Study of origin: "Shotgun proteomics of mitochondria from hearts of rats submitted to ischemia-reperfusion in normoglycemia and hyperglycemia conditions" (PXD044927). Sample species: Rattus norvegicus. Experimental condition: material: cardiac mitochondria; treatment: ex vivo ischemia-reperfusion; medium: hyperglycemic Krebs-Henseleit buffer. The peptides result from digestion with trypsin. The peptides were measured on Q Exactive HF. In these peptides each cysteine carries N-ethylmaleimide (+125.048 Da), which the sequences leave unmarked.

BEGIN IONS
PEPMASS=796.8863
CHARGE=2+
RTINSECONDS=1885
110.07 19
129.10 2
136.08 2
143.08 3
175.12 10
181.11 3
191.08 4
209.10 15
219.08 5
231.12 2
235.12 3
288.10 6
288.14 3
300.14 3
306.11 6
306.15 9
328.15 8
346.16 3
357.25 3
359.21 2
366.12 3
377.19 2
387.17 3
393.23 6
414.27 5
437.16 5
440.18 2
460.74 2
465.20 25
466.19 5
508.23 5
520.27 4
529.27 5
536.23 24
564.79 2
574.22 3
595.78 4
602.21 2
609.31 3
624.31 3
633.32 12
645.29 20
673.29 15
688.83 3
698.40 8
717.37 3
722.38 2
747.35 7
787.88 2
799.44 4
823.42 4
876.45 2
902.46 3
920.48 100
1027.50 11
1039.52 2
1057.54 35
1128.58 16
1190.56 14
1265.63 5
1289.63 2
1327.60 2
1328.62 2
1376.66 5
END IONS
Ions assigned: 110.07: imm. H, 175.12: y1, 181.11: internal-HA-CO, 209.10: internal-HA, 235.12: internal-HP, 300.14: a2, 306.15: internal-AHP, 346.16: internal-HAH, 366.12: internal-CH, 393.23: y3, 460.74: y8++, 465.20: b3, 508.23: a4, 520.27: y9-H2O++, 529.27: y9++, 536.23: b4, 564.79: y10++, 574.22: internal-CHAH, 609.31: y5, 624.31: y11-H2O++, 633.32: y11++, 645.29: a5, 673.29: b5, 722.38: y6, 747.35: y12++, 787.88: parent-H2O++, 823.42: y7, 902.46: y8-H2O, 920.48: y8, 1039.52: y9-H2O, 1057.54: y9, 1128.58: y10, 1265.63: y11
Peptide call: VCHAHPTLSEAFR, firm
Modifications: only the fixed ones
Elemental formula: C70H105N21O20S
Calculated mass: 1591.7565 Da
Precursor error: +0.9 ppm
Source protein: Dihydrolipoyl dehydrogenase, mitochondrial (Dld, Q6P6R2)
Species: Rattus norvegicus
Observed mass: 1591.758 Da
Residues whose order the peaks leave open: S9-E10, A11-F12
Likely interfering peptide: SMSVYCTPNKPSR (2+, m/z 797.87): 219.08: b2, 306.11: b3, 698.40: y6, 799.44: y7, 1027.50: y8, 1190.56: y9, 1289.63: y10, 1376.66: y11